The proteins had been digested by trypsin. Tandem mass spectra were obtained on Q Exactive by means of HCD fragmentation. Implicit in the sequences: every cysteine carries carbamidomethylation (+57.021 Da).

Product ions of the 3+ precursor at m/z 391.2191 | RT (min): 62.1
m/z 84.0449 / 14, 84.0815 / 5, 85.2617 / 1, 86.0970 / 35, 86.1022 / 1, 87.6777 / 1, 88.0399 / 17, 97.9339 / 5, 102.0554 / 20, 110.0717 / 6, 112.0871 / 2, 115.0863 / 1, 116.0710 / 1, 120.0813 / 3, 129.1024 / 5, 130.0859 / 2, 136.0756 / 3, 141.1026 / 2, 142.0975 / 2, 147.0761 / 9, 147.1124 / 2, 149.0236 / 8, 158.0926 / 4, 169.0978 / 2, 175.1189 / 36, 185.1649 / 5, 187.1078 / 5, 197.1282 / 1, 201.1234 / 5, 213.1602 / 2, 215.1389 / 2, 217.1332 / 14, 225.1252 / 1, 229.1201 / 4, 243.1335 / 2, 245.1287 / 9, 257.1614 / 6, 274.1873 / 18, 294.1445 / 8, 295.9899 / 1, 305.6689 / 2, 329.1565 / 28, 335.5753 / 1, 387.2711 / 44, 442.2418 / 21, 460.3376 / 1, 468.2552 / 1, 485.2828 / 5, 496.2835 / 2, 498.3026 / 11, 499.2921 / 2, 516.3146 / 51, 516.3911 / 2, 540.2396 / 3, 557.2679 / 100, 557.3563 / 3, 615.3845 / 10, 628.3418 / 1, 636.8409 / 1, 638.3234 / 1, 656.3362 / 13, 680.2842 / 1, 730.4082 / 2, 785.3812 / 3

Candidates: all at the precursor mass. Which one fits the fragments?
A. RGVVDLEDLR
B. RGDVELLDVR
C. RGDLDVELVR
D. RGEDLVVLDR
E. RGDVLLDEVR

C fits best.

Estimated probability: 99%
Matched peaks: 557.2679 is b5 | 516.3146 is y4 | 387.2711 is y3 | 175.1189 is y1 | 86.0970 is L/I immonium | 329.1565 is b3 | 442.2418 is b4 | 102.0554 is E immonium | 274.1873 is y2 | 88.0399 is D immonium | 84.0449 is E-H2O immonium | 656.3362 is b6 | 498.3026 is y4-H2O | 615.3845 is y5 | 257.1614 is y2-NH3 | 201.1234 is DL-CO internal | 185.1649 is LV-CO internal | 158.0926 is y1-NH3 | 229.1201 is DL internal | 785.3812 is b7 | 540.2396 is b5-NH3 | 243.1335 is EL internal | 213.1602 is LV internal | 215.1389 is EL-CO internal | 499.2921 is y4-NH3 | 112.0871 is R-NH3 immonium | 730.4082 is y6 | 628.3418 is a6 | 225.1252 is EL-H2O internal | 638.3234 is b6-H2O